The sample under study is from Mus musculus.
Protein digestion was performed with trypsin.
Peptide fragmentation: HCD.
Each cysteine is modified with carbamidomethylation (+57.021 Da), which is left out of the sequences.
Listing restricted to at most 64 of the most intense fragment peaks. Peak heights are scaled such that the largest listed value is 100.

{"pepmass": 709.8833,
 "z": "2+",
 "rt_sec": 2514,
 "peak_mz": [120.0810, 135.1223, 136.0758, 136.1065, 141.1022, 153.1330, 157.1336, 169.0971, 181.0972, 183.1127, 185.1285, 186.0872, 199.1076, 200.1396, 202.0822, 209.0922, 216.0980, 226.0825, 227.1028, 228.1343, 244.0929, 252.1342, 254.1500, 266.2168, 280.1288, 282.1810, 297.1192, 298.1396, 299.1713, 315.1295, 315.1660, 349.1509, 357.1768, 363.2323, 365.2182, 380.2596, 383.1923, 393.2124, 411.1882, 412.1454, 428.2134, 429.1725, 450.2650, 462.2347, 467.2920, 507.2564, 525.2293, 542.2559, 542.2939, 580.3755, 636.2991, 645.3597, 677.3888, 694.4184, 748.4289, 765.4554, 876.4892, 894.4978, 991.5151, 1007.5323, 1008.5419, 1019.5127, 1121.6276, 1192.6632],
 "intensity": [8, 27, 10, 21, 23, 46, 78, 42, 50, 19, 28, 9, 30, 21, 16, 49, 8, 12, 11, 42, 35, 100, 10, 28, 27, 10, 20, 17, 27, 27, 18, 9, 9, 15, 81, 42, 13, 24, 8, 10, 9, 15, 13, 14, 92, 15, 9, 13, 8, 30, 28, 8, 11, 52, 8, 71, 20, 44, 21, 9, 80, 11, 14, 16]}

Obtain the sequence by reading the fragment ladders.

Precursor: m/z 709.8833; charge: 2+; neutral mass: 1417.752 Da.

y ions: C-terminus first, starting mass water plus a proton (19.018):
y1 153.1330: +134.1152 = K(+6.02)
y2 266.2168: +113.0838 = L/I
y3 380.2596: +114.0428 = N
y4 467.2920: +87.0324 = S
y5 580.3755: +113.0835 = L/I
y6 694.4184: +114.0429 = N
y7 765.4554: +71.0370 = A
y8 894.4978: +129.0424 = E
y9 1008.5419: +114.0441 = N
y10 1121.6276: +113.0857 = L/I
y11 1192.6632: +71.0356 = A
MH+ - last y ion: 226.10 = a gap, perhaps E + P

The b ions, taken from the N-terminus, build up from a proton (1.007):
b2 227.1028: +226.0955 = a gap, perhaps E + P
b3 298.1396: +71.0368 = A

Putting the steps together: [226.0955]ALNEANLSNLK(+6.02). This is not a full sequence. Any L could be I.

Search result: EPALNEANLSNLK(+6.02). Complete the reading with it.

- EP: calculated 226.095, observed 226.0955
Peptide mass: 1417.751 Da (calculated).

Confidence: 99%
Annotation:
ion	m/z
y4	467.2920
y9	1008.5419
int. AL-CO	157.1336
y7	765.4554
y6	694.4184
b2-H2O	209.0922
y1	153.1330
y8	894.4978
int. LN	228.1343
y3	380.2596
int. PA	169.0971
int. NE	244.0929
a2	199.1076
y5	580.3755
int. AL	185.1285
y2	266.2168
b6-H2O	636.2991
y1-H2O	135.1223
int. ALN	299.1713
int. NEA	315.1295
b3-H2O	280.1288
b4-H2O	393.2124
int. PA-CO	141.1022
y9-NH3	991.5151
y1-NH3	136.1065
int. LN-CO	200.1396
int. NEA-H2O	297.1192
y8-H2O	876.4892
int. NLS	315.1660
b3	298.1396
int. SN	202.0822
y11	1192.6632
b5-H2O	507.2564
int. NEAN	429.1725
y3-NH3	363.2323
y10	1121.6276
y4-NH3	450.2650
int. NE-H2O	226.0825
b2	227.1028
y6-NH3	677.3888
int. PAL	282.1810
int. ALNE	428.2134
int. LNE	357.1768
int. AN	186.0872
y7-NH3	748.4289
y12 2+	645.3597
int. NE-CO	216.0980